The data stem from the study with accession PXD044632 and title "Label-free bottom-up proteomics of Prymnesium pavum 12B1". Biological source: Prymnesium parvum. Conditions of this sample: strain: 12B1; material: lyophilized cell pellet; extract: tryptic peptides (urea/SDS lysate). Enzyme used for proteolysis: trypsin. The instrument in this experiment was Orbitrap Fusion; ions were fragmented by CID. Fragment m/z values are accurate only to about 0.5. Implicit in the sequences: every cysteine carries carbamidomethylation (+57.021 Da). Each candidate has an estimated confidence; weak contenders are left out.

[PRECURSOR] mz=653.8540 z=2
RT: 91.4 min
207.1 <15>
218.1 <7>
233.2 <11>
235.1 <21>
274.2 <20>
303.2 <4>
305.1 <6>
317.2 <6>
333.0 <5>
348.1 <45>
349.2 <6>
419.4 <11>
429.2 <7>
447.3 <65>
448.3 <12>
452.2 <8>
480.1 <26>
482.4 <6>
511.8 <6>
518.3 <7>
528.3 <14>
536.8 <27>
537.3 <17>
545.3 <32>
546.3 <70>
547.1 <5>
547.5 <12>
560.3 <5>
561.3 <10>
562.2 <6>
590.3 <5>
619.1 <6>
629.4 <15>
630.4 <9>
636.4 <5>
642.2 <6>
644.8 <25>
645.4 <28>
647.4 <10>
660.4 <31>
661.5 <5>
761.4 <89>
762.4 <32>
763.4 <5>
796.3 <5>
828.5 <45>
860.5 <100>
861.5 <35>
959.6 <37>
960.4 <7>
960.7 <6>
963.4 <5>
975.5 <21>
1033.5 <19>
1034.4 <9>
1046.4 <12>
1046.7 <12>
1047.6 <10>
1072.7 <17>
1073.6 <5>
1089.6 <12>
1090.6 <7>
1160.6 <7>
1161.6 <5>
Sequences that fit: {"SFLVVTDPMVAK": "99%"}
PTMs: none | Calculated mass: 1305.7003 Da | Precursor mass error: -5.2 ppm | Backbone bonds with an ion: 10 of 11 | Taxon: Prymnesium parvum | Measured neutral mass: 1305.693 Da
What each peak is: {"y3+": 317.2, "y4+": 448.3, "y5+": 545.3, "y6+": 660.4, "y7+": 761.4, "y8+": 860.5, "y9+": 959.6, "y10+": 1072.7, "y10++": 536.8, "b2+": 235.1, "b3+": 348.1, "b4+": 447.3, "b5+": 546.3, "b6+": 647.4, "b10+": 1089.6, "b11+": 1160.6, "b4-H2O+": 429.2, "b6-H2O+": 629.4, "a2+": 207.1, "a5+": 518.3, "b5-H2O+ or y5-NH3+": 528.3, "precursor-H2O++": 644.8, "y6+ 13C": 661.5, "y8+ 13C": 861.5, "y10+ 13C": 1073.6, "b10+ 13C": 1090.6, "b11+ 13C": 1161.6}